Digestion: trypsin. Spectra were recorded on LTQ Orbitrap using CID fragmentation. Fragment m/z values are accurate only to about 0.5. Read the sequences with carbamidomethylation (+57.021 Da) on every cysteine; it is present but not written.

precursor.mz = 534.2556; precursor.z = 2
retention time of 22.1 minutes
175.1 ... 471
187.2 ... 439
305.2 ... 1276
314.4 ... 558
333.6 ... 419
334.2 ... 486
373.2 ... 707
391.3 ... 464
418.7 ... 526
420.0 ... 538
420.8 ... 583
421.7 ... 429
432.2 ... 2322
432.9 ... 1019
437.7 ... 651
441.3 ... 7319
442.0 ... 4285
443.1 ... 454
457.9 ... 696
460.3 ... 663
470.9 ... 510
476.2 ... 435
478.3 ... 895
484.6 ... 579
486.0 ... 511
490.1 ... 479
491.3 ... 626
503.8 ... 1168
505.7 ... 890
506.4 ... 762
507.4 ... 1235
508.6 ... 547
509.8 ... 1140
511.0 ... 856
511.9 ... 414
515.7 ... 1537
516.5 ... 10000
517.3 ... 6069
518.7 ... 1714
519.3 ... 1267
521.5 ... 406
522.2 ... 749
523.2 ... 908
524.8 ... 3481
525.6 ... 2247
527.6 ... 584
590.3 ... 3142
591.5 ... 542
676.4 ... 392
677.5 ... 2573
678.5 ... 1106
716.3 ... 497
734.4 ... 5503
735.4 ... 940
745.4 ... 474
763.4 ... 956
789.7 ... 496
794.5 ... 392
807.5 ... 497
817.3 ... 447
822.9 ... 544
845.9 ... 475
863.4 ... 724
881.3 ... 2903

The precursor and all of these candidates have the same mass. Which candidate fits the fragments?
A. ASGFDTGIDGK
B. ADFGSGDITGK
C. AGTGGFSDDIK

Select B (ADFGSGDITGK).

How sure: 99%
Peaks accounted for:
y3: 305.2
y6: 590.3
y7: 677.5
y8: 734.4
y9: 881.3
y9^2+: 441.3
b3: 334.2
b4: 391.3
b5: 478.3
b8: 763.4
y8-H2O: 716.3
y9-H2O: 863.4
y9-H2O^2+: 432.2
b4-H2O: 373.2
b5-H2O: 460.3
b8-H2O: 745.4
precursor-H2O^2+: 524.8
y7 isotope: 678.5
y8 isotope: 735.4